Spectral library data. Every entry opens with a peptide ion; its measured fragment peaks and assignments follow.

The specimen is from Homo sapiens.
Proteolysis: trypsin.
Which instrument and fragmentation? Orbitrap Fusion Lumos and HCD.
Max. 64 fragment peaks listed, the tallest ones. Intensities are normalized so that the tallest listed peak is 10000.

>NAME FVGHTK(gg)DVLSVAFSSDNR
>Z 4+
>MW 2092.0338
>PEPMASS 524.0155
[159.1121]=998 <internal SV-CO>
[175.1181]=453 <y1>
[178.2032]=524
[178.2223]=3003
[187.1059]=629 <internal SV>
[191.1173]=759
[199.1799]=361
[207.1118]=536 <internal FS-CO>
[219.1483]=1868 <a2>
[235.1063]=480 <internal FS>
[247.1434]=647 <b2>
[256.7914]=276
[272.1343]=695 <y2-NH3>
[289.1286]=408
[289.1609]=4260 <y2>
[300.1903]=354 <internal VLS>
[345.1487]=316
[404.1872]=916 <y3>
[419.2377]=347
[471.2449]=383
[477.2485]=421
[485.7579]=563
[491.2205]=3772 <y4>
[494.7597]=324
[500.2551]=316
[525.7485]=648
[526.2676]=360
[527.7778]=444
[529.2691]=392
[533.2863]=368
[542.3030]=508
[543.2788]=431
[556.3004]=457 <b9^2+>
[560.2401]=400 <y5-H2O>
[561.2509]=301
[562.3021]=417
[568.2880]=362
[578.1458]=412
[578.2513]=10000 <y5>
[583.3198]=426
[583.8160]=514
[590.8054]=477 <b10-H2O^2+>
[592.3148]=436
[599.8104]=849 <b10^2+>
[600.3160]=851 <b10^2+ 13C>
[603.8170]=435
[617.3231]=399
[626.8329]=517
[635.3550]=632
[707.3096]=895 <y6-H2O>
[725.3184]=4617 <y6>
[756.3348]=549
[778.3462]=809 <y7-H2O>
[792.8982]=375
[796.3561]=2266 <y7>
[900.4330]=382
[937.1381]=391
[941.4955]=332
[952.4852]=443
[998.5047]=1018 <b8>
[1050.4915]=431
[1051.5242]=551
[1052.5565]=365
[1541.6138]=355
//
Certainty: very strong